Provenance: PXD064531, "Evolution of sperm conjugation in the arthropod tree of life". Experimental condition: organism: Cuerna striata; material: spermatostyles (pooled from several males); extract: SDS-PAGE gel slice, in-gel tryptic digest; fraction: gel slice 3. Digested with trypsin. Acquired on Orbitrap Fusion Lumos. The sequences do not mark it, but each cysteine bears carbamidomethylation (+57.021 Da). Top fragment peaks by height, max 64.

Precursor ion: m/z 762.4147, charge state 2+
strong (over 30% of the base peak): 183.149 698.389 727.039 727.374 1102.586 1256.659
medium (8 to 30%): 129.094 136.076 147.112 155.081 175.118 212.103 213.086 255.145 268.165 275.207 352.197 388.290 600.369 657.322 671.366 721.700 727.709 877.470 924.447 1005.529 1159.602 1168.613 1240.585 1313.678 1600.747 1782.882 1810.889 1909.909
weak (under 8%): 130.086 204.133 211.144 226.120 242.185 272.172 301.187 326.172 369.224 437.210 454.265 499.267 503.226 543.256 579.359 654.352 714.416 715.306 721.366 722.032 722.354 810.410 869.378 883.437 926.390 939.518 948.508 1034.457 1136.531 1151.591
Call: PLGPGPGAYNPDLKK
Match confidence: almost certain, 99%
Error: +0.3 ppm
Cleavages seen: 12 of 14
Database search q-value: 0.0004
Explained peaks:
1256.659 → y12
1102.586 → y10
183.149 → a2
1159.602 → y11
600.369 → y5
1005.529 → y9
136.076 → imm(Y)
1313.678 → y13
147.112 → y1
268.165 → b3
275.207 → y2
212.103 → GPG internal
388.290 → y3
877.470 → y7
924.447 → b10
211.144 → b2
326.172 → PDL internal
543.256 → PGPGAY internal
130.086 → y1-NH3
810.410 → b9
714.416 → y6
948.508 → y8
454.265 → PDLK internal
1136.531 → b12
226.120 → PGA internal
503.226 → PGAYN internal